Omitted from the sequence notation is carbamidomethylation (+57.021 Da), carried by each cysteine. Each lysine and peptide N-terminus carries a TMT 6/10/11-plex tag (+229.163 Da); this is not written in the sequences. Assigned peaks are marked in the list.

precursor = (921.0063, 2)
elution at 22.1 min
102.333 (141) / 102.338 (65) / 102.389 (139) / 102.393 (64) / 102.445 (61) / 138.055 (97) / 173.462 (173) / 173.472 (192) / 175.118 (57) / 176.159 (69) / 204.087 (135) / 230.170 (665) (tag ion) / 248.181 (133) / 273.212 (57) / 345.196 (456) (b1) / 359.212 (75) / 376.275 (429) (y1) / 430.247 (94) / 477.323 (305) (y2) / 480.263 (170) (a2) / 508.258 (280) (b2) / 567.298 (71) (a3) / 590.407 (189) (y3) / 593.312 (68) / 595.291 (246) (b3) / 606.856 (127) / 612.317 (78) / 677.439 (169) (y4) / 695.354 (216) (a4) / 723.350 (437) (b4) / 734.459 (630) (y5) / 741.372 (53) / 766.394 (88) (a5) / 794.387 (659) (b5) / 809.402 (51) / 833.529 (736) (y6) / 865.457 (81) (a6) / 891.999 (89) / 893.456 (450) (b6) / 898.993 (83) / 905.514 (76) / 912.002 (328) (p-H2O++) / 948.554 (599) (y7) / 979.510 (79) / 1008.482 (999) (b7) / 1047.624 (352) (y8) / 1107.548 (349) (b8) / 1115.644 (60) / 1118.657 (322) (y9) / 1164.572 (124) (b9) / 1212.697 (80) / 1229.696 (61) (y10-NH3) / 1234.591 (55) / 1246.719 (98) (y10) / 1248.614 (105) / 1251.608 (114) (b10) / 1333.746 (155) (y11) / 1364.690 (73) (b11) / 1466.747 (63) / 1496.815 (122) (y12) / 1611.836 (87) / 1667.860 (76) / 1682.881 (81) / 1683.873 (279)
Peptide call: DYSQAVDVGSLTK
Posterior probability: 99%
Mods: only the fixed ones
Chemical formula: C75[13C]8H135N17[15N]2O27
Calculated mass: 1839.9984 Da
Share of listed intensity explained: 76%
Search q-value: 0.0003
Source protein: Heterokaryon incompatibility protein HET-C-like protein (CTHT_0006940, G0RYJ7)
Protein's organism: Chaetomium thermophilum
Observed mass: 1839.998 Da
Order taken from the database: none

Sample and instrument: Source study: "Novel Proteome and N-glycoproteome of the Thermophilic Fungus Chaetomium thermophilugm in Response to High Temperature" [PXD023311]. The sample derives from Thermochaetoides thermophila. Sample details: strain: CGMCC 3.17990; material: mycelium; medium: CCM medium; time: 3 days growth; temperature: 30, 50 and 55 °C mixed in one TMT set; fraction: 18. Protease for the digest: trypsin. Acquisition details: instrument Q Exactive Plus, fragmentation HCD.